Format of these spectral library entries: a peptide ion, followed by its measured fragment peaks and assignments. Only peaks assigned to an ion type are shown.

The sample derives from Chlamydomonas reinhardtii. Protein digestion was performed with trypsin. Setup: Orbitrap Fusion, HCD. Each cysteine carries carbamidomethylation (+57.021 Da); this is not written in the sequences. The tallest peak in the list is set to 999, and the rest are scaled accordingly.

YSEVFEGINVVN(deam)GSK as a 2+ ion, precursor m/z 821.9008
(136.076,488) imm(Y)
(233.092,402) b2-H2O
(291.166,242) y3
(362.134,701) b3-H2O
(380.144,529) b3
(406.193,999) y4
(479.215,228) b4
(505.261,253) y5
(718.374,340) y7
(888.480,368) y9
(1017.523,286) y10
(1164.592,584) y11
Estimated confidence: confident

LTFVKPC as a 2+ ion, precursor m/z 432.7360
(120.081,278) imm(F)
(179.048,71) y1
(187.144,388) a2
(197.128,70) b2-H2O
(215.139,218) b2
(221.128,183) internal-TF-CO
(228.170,150) internal-VK
(249.123,169) internal-TF
(276.101,999) y2
(348.189,68) internal-TFV
(375.239,59) internal-FVK
(404.196,287) y3
(503.264,169) y4
(650.333,353) y5
(751.381,245) y6
Estimated confidence: confident

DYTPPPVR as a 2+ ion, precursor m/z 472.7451
(136.076,212) imm(Y)
(175.119,127) y1
(234.650,162) y4^2
(251.102,795) a2
(279.097,125) b2
(283.176,317) y5^2
(324.694,190) y6-H2O^2
(380.144,117) b3
(468.293,639) y4
(565.345,999) y5
(666.392,238) y6
Estimated confidence: fairly confident

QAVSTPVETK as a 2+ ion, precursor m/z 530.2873
(129.102,77) y1-H2O
(130.086,66) y1-NH3
(147.112,67) y1
(182.092,119) b2-H2O
(183.076,67) b2-NH3
(200.103,92) b2
(248.160,198) y2
(281.161,71) b3-H2O
(299.171,81) b3
(326.171,70) internal-PVE
(359.192,108) y3-H2O
(377.203,76) y3
(476.271,71) y4
(521.282,999) parent-H2O^2
(573.325,480) y5
(674.373,128) y6
(761.403,543) y7
(860.472,281) y8
(931.510,95) y9
Estimated confidence: confident

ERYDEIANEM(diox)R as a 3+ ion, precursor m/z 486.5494
(136.076,133) imm(Y)
(175.119,132) y1
(315.129,123) internal-ANE
(338.149,192) y2
(467.191,207) y3
(546.231,104) b4-H2O
(564.240,344) b4
(581.234,477) y4
(635.246,139) y5-NH3
(652.271,741) y5
(665.289,189) a5
(693.284,999) b5
(806.367,225) b6
(860.374,79) b7-NH3
Estimated confidence: fairly confident